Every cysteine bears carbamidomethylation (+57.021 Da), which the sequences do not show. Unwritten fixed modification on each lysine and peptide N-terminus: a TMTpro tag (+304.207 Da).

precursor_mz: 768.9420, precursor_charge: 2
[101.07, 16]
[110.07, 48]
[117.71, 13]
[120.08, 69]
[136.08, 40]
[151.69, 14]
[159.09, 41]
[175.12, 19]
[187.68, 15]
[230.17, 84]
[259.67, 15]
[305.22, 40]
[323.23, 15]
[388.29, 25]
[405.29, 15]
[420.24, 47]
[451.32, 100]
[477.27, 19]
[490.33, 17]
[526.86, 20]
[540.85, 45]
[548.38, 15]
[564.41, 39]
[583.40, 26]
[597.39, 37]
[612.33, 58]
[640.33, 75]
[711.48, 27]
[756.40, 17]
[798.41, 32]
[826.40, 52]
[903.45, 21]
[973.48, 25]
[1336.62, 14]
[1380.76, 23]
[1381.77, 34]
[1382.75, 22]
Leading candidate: DGYWFLK [99%]
Elemental formula: C63[13C]14H111N11[15N]4O17
Mass error: +4.0 ppm
Share of listed intensity explained: 54%
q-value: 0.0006
Taxon: Mus musculus
Residues whose order the peaks leave open: none
Peak assignments: 451.32 (y(1)+), 564.41 (y(2)+), 711.48 (y(3)+), 420.24 (b(1)+), 477.27 (b(2)+), 640.33 (b(3)+), 826.40 (b(4)+), 973.48 (b(5)+), 612.33 (a(3)+), 798.41 (a(4)+), 120.08 (immonium F), 136.08 (immonium Y), 159.09 (immonium W), 305.22 (cleaved tag)

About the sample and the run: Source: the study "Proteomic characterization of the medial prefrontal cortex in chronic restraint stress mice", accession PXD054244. The material is from Mus musculus. Sample details: material: medial prefrontal cortex. The protein sample was treated with trypsin for digestion. Spectrometer: Orbitrap Fusion Lumos.